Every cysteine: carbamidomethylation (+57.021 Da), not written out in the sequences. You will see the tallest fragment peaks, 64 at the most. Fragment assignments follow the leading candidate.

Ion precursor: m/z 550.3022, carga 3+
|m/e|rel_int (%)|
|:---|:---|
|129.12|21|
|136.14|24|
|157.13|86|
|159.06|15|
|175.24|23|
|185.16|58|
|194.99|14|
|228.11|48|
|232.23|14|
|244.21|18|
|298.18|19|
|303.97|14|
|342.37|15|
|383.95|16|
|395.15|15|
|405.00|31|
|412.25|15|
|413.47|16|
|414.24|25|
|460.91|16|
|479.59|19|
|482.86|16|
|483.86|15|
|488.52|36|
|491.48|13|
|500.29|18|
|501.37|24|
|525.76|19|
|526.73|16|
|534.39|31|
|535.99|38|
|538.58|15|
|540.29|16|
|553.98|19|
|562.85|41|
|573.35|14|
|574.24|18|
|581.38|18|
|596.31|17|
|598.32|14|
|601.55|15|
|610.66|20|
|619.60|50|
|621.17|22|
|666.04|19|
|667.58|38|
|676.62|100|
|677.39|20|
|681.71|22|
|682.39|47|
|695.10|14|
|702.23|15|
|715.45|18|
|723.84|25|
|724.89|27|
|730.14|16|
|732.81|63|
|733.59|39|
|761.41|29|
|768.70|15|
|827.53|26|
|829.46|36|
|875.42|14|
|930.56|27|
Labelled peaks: 157.13 (y1-H2O or a2); 175.24 (y1); 185.16 (b2); 298.18 (b3); 412.25 (b4); 488.52 (y4); 534.39 (y9^2); 562.85 (y10^2); 581.38 (b11^2); 619.60 (y11^2); 676.62 (y12^2); 682.39 (y6); 732.81 (y13^2); 829.46 (y7); 930.56 (y8)
Shortlist:
- ALLNLGHTFGHALER [99%]
Modified residues: none; Theoretical neutral mass: 1647.8845 Da; Mass error: +0.1 ppm; Intensity explained: 40%; Order not shown by the fragments: A1-L2, G10-H11, A12-E14

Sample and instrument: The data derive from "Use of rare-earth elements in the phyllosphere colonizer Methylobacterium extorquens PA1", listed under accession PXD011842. The material is from Methylorubrum extorquens PA1. Sample details: strain: PA1; material: bacterial cells. Digestion protease: trypsin. Note that the data were acquired on Orbitrap Fusion with HCD fragmentation. Fragments were measured at unit resolution, so match them within 0.5 m/z.